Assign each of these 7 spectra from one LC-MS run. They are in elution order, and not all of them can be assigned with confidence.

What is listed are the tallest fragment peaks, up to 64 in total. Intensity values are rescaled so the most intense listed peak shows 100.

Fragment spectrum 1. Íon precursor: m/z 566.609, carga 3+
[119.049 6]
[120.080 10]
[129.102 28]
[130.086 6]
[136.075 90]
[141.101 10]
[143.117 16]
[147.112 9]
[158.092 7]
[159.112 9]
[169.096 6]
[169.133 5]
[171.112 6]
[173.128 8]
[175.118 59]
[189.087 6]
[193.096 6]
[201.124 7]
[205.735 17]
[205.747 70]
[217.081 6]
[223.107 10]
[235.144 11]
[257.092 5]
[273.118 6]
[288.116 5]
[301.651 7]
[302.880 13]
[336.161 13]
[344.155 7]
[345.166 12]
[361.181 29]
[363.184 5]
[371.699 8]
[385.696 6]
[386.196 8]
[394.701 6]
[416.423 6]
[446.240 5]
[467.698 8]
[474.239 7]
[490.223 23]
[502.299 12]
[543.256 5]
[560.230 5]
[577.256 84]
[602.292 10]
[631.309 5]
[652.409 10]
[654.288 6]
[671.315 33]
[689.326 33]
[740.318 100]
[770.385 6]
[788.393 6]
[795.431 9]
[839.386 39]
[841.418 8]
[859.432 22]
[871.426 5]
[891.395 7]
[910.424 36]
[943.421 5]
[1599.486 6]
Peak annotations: {"y1 +R": 175.118, "y3 +AD": 361.181, "y4 +E": 490.223, "y5 +S": 577.256, "y6 +Y": 740.318, "y7 +V": 839.386, "y8 +A": 910.424, "b1 +(ac)-K": 171.112, "b4 +M(ox)GV": 474.239, "b5 +Q": 602.292, "b5++": 301.651, "b6 +S": 689.326, "b6++": 345.166, "b7 +V": 788.393, "b7++": 394.701, "b8 +A": 859.432, "y1-NH3": 158.092, "y2-NH3": 273.118, "y3-NH3": 344.155, "y5-NH3": 560.230, "b6-H2O": 671.315, "b6-H2O++": 336.161, "b7-H2O": 770.385, "b7-H2O++": 385.696, "b8-CH4SO": 795.431, "b8-H2O": 841.418, "a1": 143.117, "a4": 446.240, "int(SE-CO)": 189.087, "int(SE)": 217.081, "int(SEA)": 288.116, "immonium Y": 136.075}
Likeliest peptide: (ac)-KM(ox)GVQSVAVYSEADR - medium

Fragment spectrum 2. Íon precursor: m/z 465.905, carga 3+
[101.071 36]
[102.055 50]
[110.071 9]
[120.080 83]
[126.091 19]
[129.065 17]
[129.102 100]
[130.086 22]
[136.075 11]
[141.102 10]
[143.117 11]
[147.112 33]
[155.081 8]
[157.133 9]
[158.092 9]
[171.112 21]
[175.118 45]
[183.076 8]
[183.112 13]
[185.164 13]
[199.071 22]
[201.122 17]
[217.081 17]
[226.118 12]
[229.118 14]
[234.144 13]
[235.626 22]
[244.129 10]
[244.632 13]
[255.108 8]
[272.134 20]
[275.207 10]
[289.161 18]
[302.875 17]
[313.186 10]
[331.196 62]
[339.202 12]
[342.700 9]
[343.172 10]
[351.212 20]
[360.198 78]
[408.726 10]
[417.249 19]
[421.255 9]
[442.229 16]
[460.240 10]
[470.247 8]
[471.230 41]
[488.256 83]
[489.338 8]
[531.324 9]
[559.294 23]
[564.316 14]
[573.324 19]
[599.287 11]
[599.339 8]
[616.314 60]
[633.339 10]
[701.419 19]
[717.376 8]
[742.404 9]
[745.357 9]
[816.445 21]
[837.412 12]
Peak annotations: {"y1 +R": 175.118, "y2 +N": 289.161, "y3 +A": 360.198, "y4 +Q": 488.256, "y4++": 244.632, "y5 +A": 559.294, "y6 +G": 616.314, "y7 +E": 745.357, "b1 +(ac)-K": 171.112, "b3 +VF": 417.249, "b4 +F": 564.316, "b7 +SEG": 837.412, "y1-NH3": 158.092, "y2-NH3": 272.134, "y3-NH3": 343.172, "y4-H2O": 470.247, "y4-NH3": 471.230, "y6-NH3": 599.287, "b5-H2O": 633.339, "a1": 143.117, "int(GA)": 129.065, "int(SE-H2O)": 199.071, "int(SE)": 217.081, "immonium Q": 101.071, "immonium E": 102.055, "immonium F": 120.080}
Likeliest peptide: (ac)-KVFFSEGAQANR - medium

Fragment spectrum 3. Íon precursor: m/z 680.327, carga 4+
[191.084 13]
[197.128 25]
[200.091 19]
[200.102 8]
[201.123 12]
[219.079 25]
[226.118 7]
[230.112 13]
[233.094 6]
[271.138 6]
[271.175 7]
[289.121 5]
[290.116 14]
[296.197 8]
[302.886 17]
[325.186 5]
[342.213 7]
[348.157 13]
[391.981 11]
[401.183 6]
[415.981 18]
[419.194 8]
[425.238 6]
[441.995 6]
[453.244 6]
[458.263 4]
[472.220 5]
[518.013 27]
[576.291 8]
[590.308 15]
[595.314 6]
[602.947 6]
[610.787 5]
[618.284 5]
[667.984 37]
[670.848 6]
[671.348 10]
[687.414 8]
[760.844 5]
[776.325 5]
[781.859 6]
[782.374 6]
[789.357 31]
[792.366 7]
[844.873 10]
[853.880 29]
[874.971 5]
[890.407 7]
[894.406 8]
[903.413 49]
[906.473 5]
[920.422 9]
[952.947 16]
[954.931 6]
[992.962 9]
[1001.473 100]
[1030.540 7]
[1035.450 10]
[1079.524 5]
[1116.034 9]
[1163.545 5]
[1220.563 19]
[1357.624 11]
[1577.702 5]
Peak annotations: {"y4": 590.308, "y6 +SD": 792.366, "y7 +Q": 920.422, "y8 +D": 1035.450, "y9 +K": 1163.545, "y10 +G": 1220.563, "y10++": 610.787, "y11 +H": 1357.624, "y12++ +Y": 760.844, "y13 +G": 1577.702, "y13++": 789.357, "y14++ +E": 853.880, "y15++ +V": 903.413, "y16++ +V": 952.947, "y17++ +P": 1001.473, "y17+++": 667.984, "y19++ +GV": 1079.524, "b2 +SI": 201.123, "b3 +M(ox)": 348.157, "b4 +A": 419.194, "b7 +AAG": 618.284, "y2-NH3": 271.175, "y14-H2O++": 844.873, "y15-H2O++": 894.406, "y17-NH3++": 992.962, "b4-H2O": 401.183, "b5-H2O": 472.220, "int(M(ox)A-CO)": 191.084, "int(VP)": 197.128, "int(AAG)": 200.102, "int(M(ox)A)": 219.079, "int(AAAG)": 271.138, "int(M(ox)AA)": 290.116, "int(VPV)": 296.197, "int(AGVP)": 325.186, "int(PVVE)": 425.238}
Likeliest peptide: SIM(ox)AAAGVPVVEGYHGKDQSDQC(pam)LR - medium

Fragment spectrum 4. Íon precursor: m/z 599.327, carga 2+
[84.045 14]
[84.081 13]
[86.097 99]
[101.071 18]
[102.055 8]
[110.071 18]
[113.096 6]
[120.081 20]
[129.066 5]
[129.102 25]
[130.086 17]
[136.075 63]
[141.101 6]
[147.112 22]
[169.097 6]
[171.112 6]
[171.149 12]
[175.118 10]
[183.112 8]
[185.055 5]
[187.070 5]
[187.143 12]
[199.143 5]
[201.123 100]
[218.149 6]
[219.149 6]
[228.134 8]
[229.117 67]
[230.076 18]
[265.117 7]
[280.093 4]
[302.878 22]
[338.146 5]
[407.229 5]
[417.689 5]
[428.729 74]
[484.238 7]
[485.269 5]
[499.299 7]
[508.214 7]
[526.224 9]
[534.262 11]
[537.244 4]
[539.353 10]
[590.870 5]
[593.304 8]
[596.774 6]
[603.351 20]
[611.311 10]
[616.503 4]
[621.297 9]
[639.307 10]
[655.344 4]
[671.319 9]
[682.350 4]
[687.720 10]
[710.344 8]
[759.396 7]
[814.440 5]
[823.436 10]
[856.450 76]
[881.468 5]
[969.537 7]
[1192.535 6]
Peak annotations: {"y1 +K": 147.112, "y2 +A": 218.149, "y7": 759.396, "y8 +P": 856.450, "y8++": 428.729, "y9 +L": 969.537, "y9++": 485.269, "b2 +DL": 229.117, "y1-H2O": 129.102, "y1-NH3": 130.086, "y6-NH3": 655.344, "a2": 201.123, "int(PSH(ox))": 338.146, "int(PSH(ox)ST)": 526.224, "int(PSH(ox)STI)": 639.307, "immonium K-NH3": 84.081, "immonium L/I": 86.097, "immonium H": 110.071}
Likeliest peptide: DLLPSH(ox)STIAK - low; or DLLP(ox)SHSTIAK - very low

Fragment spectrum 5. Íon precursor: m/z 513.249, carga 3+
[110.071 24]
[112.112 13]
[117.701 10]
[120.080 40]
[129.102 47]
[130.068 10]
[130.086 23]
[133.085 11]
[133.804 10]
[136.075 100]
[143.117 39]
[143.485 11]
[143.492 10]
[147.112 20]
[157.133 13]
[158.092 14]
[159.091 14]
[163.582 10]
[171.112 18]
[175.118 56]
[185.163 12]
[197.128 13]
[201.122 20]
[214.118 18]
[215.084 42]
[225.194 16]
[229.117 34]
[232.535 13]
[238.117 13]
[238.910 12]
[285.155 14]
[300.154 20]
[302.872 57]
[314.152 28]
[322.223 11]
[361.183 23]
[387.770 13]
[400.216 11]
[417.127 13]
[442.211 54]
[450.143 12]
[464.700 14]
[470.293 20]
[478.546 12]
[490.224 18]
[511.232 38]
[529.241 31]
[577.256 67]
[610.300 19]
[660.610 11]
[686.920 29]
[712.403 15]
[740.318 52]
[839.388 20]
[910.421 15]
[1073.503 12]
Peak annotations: {"y1 +R": 175.118, "y3 +AD": 361.183, "y4 +E": 490.224, "y5 +S": 577.256, "y6 +Y": 740.318, "y7 +V": 839.388, "y8 +A": 910.421, "b2 +(+26)-MG": 215.084, "b3 +V": 314.152, "b4 +Q": 442.211, "b5 +S": 529.241, "y1-NH3": 158.092, "b5-H2O": 511.232, "b6-H2O": 610.300, "a1": 130.068, "int(VA-CO)": 143.117, "int(VA)": 171.112, "int(GVQ)": 285.155, "immonium Y": 136.075}
Likeliest peptide: (+26)-MGVQSVAVYSEADR - fairly high

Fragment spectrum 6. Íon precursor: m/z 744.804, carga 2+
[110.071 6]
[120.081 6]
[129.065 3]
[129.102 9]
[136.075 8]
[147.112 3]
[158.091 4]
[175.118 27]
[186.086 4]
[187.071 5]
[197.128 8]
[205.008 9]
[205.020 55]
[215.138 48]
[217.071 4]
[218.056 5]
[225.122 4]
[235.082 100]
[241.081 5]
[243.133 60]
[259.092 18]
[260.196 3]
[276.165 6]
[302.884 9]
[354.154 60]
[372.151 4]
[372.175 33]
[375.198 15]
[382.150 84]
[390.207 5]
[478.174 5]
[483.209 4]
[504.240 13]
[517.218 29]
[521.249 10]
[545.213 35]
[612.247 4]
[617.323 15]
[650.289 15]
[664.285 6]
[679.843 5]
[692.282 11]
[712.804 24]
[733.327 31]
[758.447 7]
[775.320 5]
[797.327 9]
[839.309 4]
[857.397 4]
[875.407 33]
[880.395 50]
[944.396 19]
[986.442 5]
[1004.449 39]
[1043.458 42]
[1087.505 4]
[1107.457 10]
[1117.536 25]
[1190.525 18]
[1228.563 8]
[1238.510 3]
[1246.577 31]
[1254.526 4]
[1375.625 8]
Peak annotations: {"y1 +R": 175.118, "y2 +T": 276.165, "y3 +N": 390.207, "y4 +M": 521.249, "y5 +E": 650.289, "y6 +M(ox)": 797.327, "y7 +F": 944.396, "y8 +Y": 1107.457, "y9 +F": 1254.526, "b2 +HN(-nh3)": 235.082, "b3 +F": 382.150, "b4 +Y": 545.213, "b5 +F": 692.282, "b6 +M(ox)": 839.309, "y1-NH3": 158.091, "y6-CH4SO": 733.327, "y7-CH4SO": 880.395, "y8-CH4SO": 1043.458, "y9-CH4SO": 1190.525, "b2-H2O": 217.071, "b2-NH3": 218.056, "b6-CH4SO": 775.320, "a3": 354.154, "a4": 517.218, "a5": 664.285, "precursor-CH4SO++": 712.804, "immonium H": 110.071, "immonium F": 120.081, "immonium Y": 136.075}
Likeliest peptide: HN(-nh3)FYFM(ox)EMNTR - medium

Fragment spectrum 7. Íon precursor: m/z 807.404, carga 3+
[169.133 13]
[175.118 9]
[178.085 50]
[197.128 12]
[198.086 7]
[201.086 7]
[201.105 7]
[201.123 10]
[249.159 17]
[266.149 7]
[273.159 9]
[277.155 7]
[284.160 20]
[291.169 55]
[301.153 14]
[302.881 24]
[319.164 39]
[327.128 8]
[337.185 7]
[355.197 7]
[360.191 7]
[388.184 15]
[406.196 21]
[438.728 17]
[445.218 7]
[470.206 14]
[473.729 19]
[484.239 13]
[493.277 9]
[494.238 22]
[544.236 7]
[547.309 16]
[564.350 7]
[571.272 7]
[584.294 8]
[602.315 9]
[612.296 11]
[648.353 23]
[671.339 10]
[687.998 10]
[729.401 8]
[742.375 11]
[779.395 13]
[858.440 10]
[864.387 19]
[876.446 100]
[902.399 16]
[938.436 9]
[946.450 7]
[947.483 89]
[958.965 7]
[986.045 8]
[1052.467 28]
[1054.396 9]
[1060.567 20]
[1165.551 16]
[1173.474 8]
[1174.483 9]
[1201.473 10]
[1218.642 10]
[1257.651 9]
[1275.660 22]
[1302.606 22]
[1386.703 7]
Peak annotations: {"y5": 547.309, "y6 +T": 648.353, "y7 +M": 779.395, "y8 +P": 876.446, "y8++": 438.728, "y9 +A": 947.483, "y10 +I": 1060.567, "y12 +GT": 1218.642, "y13 +G": 1275.660, "b2 +(ac)-YL": 319.164, "b3 +S": 406.196, "b5 +PV": 602.315, "b9": 946.450, "y8-H2O": 858.440, "y13-H2O": 1257.651, "b2-H2O": 301.153, "b3-H2O": 388.184, "b6-H2O": 671.339, "b7-H2O": 742.375, "a1": 178.085, "a2": 291.169, "int(PV-CO)": 169.133, "int(PV)": 197.128, "int(AE)": 201.086, "int(LS)": 201.123, "int(SPV-H2O)": 266.149, "int(SPV)": 284.160, "int(PVSA)": 355.197, "int(PVSAE)": 484.239}
Likeliest peptide: (ac)-YLSPVSAEGAQGGTIAPMTGTIEK - fairly high

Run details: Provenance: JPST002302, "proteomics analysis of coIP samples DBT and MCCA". Sampled organism(s): Mus musculus. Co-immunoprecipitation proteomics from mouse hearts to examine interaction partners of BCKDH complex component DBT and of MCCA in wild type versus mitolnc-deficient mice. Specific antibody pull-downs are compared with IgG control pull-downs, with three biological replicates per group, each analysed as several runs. The digestion used trypsin. The peptide ions were fragmented by HCD; the mass spectrometer was Q Exactive.